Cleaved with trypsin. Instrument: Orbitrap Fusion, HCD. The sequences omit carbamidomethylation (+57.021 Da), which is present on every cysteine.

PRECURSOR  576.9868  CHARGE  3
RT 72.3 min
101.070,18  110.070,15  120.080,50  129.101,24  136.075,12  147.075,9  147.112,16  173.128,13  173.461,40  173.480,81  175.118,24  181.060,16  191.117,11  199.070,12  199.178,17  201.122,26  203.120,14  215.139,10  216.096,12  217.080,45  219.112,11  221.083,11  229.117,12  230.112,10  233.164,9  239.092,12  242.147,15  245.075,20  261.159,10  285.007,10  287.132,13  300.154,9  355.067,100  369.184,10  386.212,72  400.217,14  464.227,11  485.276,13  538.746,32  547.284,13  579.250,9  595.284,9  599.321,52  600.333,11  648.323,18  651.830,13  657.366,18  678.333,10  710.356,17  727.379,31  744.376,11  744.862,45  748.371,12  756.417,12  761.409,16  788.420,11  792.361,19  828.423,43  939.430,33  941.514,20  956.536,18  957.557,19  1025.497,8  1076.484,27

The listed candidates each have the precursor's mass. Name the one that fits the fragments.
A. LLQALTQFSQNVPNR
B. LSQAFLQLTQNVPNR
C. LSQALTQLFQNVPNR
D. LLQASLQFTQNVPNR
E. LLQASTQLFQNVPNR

Answer: B

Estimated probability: 99%
Assignments:
m/z 175.118: y(1)+
m/z 386.212: y(3)+
m/z 485.276: y(4)+
m/z 599.321: y(5)+
m/z 727.379: y(6)+
m/z 828.423: y(7)+
m/z 941.514: y(8)+
m/z 201.122: b(2)+
m/z 400.217: b(4)+
m/z 547.284: b(5)+
m/z 788.420: b(7)+
m/z 369.184: y(3)-NH3+
m/z 710.356: y(6)-NH3+
m/z 173.128: a(2)+
m/z 287.132: internal SQA
m/z 101.070: imm(Q)
m/z 120.080: imm(F)